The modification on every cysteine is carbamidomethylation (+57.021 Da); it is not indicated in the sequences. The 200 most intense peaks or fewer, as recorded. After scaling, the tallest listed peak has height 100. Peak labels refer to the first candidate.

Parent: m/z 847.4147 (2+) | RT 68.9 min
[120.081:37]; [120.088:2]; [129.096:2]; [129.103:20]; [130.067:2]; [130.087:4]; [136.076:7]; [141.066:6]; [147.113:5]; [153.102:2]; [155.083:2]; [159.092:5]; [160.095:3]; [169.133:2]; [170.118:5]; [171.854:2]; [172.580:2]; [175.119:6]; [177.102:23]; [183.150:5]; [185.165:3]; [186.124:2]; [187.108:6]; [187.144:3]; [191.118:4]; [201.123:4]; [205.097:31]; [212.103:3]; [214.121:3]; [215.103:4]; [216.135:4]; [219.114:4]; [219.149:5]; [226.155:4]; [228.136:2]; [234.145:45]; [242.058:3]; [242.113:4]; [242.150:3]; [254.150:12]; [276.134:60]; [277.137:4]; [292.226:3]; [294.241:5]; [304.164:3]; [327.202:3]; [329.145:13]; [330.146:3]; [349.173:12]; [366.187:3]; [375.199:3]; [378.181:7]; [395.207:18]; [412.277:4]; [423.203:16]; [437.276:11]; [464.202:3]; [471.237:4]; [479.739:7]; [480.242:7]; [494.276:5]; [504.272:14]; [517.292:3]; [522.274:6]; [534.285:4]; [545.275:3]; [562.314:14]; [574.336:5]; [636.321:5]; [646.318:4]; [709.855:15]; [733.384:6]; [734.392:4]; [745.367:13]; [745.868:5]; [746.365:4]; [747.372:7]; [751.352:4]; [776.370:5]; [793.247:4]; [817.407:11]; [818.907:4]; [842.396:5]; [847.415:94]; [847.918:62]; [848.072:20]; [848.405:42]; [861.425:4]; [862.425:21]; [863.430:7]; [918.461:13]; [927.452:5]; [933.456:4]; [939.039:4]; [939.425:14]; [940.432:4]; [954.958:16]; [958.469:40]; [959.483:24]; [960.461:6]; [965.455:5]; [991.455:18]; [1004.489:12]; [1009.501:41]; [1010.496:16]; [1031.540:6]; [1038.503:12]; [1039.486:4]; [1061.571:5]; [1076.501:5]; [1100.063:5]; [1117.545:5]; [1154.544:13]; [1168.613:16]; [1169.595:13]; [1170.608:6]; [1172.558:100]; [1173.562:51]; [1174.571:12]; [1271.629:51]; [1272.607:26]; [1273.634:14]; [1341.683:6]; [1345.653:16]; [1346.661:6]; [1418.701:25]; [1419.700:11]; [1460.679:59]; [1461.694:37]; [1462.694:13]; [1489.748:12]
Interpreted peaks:
147.113  y(1)
234.145  y(2)
349.173  y(3)
464.202  y(4)
733.384  y(6)
862.425  y(7)
1009.501  y(8)
1172.558  y(9)
1271.629  y(10)
636.321  y(10)++
1418.701  y(11)
709.855  y(11)++
1489.748  y(12)
745.367  y(12)++
818.907  y(13)++
205.097  b(2)
276.134  b(3)
423.203  b(4)
522.274  b(5)
1117.545  b(9)
1345.653  b(11)
1460.679  b(12)
129.103  y(1)-H2O
130.087  y(1)-NH3
216.135  y(2)-H2O
1154.544  y(9)-H2O
177.102  a(2)
395.207  a(4)
494.276  a(5)
847.415  precursor++
191.118  internal-FA-CO
219.114  internal-FA
120.081  Imm-F
136.076  Imm-Y
277.137  b(3) isotope
734.392  y(6) isotope
745.868  y(12)++ isotope
746.365  y(12)++ 2nd isotope
847.918  precursor++ isotope
863.430  y(7) isotope
1010.496  y(8) isotope
1173.562  y(9) isotope
1174.571  y(9) 2nd isotope
1346.661  b(11) isotope
1419.700  y(11) isotope
1461.694  b(12) isotope
1462.694  b(12) 2nd isotope
Putative peptide: GFAFVYFERIDDSK
Confidence: 0.99
Elemental formula: C80H112N18O23
Calculated monoisotopic mass: 1692.8148 Da
Error: +0.0 ppm
Matched intensity: 62%
Backbone bonds with an ion: 13 of 13
Taxon: Homo sapiens
Residues the ladder does not order: none

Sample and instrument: The sample originates from Homo sapiens. Conditions of this sample: strain: U2OS; treatment: untreated; time: 0 h; extract: His10-SUMO-2 conjugate purification (denaturing). Proteolytic enzyme: trypsin. Fragmentation type: HCD.